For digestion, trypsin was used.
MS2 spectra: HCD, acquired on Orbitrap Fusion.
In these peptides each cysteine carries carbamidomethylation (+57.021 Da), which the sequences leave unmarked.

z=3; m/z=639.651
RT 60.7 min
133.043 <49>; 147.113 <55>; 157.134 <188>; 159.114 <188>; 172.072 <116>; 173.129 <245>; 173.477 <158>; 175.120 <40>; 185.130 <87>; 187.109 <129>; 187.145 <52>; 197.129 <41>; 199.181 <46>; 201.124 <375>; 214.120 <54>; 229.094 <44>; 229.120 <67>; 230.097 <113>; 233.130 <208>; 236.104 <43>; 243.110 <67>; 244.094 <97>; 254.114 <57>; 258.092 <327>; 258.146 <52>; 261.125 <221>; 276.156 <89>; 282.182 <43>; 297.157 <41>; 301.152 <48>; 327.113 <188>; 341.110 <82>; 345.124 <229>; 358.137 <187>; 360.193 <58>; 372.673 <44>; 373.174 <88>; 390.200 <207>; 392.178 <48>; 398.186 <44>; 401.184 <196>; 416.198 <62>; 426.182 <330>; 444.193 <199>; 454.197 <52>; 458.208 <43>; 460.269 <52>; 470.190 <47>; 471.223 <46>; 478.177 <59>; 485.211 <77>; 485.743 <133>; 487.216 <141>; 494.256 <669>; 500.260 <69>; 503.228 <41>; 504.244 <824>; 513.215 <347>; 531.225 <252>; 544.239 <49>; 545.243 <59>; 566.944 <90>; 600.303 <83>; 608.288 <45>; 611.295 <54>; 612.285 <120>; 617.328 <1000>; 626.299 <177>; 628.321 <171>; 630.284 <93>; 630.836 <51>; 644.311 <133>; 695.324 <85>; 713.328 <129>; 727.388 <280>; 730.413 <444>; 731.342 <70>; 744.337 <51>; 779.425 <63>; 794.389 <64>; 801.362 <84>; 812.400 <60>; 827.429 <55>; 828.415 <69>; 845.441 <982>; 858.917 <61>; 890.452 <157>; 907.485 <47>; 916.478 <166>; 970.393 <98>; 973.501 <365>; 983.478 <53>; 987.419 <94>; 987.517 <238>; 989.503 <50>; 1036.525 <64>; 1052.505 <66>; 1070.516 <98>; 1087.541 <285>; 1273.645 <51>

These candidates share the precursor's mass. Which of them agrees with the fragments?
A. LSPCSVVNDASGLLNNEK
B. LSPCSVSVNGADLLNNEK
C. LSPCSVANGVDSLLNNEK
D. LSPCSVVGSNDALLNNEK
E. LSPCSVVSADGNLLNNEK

Option: B; peptide: LSPCSVSVNGADLLNNEK. The b and y ion matches total 12 for A, 17 for B, 12 for C, 13 for D and 13 for E.

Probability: 99%
Fragment ions:
147.113,y1
276.156,y2
390.200,y3
504.244,y4
617.328,y5
730.413,y6
845.441,y7
916.478,y8
973.501,y9
1087.541,y10
1273.645,y12
858.917,y16++
201.124,b2
458.208,b4
545.243,b5
644.311,b6
731.342,b7
258.146,y2-H2O
373.174,y3-NH3
487.216,y4-NH3
600.303,y5-NH3
827.429,y7-H2O
828.415,y7-NH3
1070.516,y10-NH3
628.321,y12-H2O++
626.299,b6-H2O
713.328,b7-H2O
812.400,b8-H2O
173.129,a2
159.114,int SV-CO
172.072,int NG
187.109,int SV
214.120,int VN
229.094,int NN
229.120,int DL
230.097,int PC-CO
243.110,int NGA
244.094,int NE
258.092,int PC
301.152,int SVN
327.113,int SPC-H2O
345.124,int SPC
358.137,int NNE
444.193,int PCSV
471.223,int LNNE
531.225,int PCSVS
133.043,imm(C(cam))